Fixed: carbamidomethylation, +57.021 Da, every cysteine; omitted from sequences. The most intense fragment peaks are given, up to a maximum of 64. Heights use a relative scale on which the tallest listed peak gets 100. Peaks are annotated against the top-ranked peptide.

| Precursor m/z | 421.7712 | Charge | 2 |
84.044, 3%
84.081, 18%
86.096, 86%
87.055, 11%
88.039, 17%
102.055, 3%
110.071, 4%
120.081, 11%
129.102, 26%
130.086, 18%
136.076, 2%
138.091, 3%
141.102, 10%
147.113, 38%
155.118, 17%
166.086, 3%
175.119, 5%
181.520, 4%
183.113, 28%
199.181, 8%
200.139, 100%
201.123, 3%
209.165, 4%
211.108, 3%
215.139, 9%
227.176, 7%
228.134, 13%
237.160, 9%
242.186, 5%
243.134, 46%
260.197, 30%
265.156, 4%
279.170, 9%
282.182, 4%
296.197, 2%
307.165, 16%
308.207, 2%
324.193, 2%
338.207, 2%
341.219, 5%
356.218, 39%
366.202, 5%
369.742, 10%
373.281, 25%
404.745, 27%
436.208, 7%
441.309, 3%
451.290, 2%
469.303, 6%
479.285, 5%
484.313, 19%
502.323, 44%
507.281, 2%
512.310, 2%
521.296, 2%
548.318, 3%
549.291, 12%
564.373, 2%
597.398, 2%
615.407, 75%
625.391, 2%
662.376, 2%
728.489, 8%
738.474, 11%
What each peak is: imm. E-H2O at 84.044, imm. K-NH3 at 84.081, imm. L/I at 86.096, a1 at 87.055, imm. E at 102.055, y1-H2O at 129.102, y1-NH3 at 130.086, y1 at 147.113, internal LL-CO at 199.181, a2 at 200.139, b2-NH3 at 211.108, internal LE-CO at 215.139, internal LL at 227.176, b2 at 228.134, y2-H2O at 242.186, internal LE at 243.134, y2 at 260.197, y5^2+ at 308.207, b3-NH3 at 324.193, internal LLE-H2O at 338.207, b3 at 341.219, internal LLE at 356.218, y3 at 373.281, internal LLEL at 469.303, y4-H2O at 484.313, y4 at 502.323, y5-H2O at 597.398, y5 at 615.407, y6 at 728.489
Peptide call: NLLELLK
Assignment confidence: 99%
Modifications: none
Matched intensity: 72%
Bond coverage: 6 of 6
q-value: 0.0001
Protein: XRN 5'-3' exonuclease N-terminus protein (TGME49_242830, A0A125YXQ5)
Organism: Toxoplasma gondii
Order not shown by the fragments: none

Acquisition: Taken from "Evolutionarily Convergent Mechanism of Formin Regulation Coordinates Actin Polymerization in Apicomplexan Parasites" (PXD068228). This sample is of Toxoplasma gondii ME49 origin. The digest was prepared with trypsin. The measurements were made on Orbitrap Eclipse.